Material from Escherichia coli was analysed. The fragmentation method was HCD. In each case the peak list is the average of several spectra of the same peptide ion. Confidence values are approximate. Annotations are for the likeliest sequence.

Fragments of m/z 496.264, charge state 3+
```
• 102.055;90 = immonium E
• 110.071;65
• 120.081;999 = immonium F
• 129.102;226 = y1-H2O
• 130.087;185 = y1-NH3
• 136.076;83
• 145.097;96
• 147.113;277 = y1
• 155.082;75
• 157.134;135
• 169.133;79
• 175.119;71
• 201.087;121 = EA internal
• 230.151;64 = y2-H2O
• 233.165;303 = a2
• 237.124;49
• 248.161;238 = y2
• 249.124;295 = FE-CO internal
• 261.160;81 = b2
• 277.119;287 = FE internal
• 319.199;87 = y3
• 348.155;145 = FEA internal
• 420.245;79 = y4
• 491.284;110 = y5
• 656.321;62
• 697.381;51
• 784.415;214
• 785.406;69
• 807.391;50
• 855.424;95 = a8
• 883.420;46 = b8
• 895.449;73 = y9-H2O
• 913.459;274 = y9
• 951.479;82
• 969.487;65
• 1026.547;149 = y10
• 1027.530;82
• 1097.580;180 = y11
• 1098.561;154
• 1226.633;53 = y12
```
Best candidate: IFEALESALATATK, carrying a sodium ion in place of a proton (+21.982 Da) at an undetermined site
Est. probability: 0.99
Source protein: Transcription termination/antitermination protein NusA (nusA, P0AFF6)
Location: 23-36
Organism: Escherichia coli